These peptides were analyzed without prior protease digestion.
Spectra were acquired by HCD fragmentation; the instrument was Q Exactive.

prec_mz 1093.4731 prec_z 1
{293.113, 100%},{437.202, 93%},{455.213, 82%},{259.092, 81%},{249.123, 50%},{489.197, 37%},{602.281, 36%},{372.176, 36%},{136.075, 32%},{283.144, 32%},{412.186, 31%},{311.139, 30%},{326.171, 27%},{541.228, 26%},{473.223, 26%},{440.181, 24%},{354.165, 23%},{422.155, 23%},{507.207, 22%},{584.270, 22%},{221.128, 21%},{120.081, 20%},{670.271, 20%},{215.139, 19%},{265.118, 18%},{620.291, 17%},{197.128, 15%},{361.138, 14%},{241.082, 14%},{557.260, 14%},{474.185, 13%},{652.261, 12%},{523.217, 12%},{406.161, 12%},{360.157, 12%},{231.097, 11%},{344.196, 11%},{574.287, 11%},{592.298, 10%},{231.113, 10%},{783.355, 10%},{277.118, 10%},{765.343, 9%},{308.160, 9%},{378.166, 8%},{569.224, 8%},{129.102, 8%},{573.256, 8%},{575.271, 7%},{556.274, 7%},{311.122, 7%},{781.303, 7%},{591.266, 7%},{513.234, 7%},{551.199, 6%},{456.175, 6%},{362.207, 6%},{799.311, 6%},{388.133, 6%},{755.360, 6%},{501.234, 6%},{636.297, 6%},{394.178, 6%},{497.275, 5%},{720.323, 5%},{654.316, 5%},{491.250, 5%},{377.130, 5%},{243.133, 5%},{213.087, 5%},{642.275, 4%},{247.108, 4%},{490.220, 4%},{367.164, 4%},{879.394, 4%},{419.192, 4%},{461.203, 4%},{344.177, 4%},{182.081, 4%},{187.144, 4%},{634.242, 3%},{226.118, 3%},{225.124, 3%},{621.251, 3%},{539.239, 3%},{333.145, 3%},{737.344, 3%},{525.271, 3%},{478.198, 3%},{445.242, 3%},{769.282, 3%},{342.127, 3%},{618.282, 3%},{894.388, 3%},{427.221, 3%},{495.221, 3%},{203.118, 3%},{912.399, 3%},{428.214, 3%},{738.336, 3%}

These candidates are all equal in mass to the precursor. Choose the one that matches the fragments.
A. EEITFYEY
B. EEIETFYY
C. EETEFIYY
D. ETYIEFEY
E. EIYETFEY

Answer: A

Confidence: 99%
Fragment matches:
- 182.081: y1
- 311.122: y2
- 474.185: y3
- 621.251: y4
- 259.092: b2
- 372.176: b3
- 473.223: b4
- 620.291: b5
- 783.355: b6
- 912.399: b7
- 293.113: y2-H2O
- 456.175: y3-H2O
- 455.213: b4-H2O
- 602.281: b5-H2O
- 765.343: b6-H2O
- 894.388: b7-H2O
- 231.097: a2
- 344.177: a3
- 592.298: a5
- 755.360: a6
- 344.196: internal ITF-H2O
- 362.207: internal ITF
- 394.178: internal TFY-H2O
- 412.186: internal TFY
- 440.181: internal FYE
- 491.250: internal EITF
- 525.271: internal ITFY
- 541.228: internal TFYE
- 120.081: imm F
- 136.075: imm Y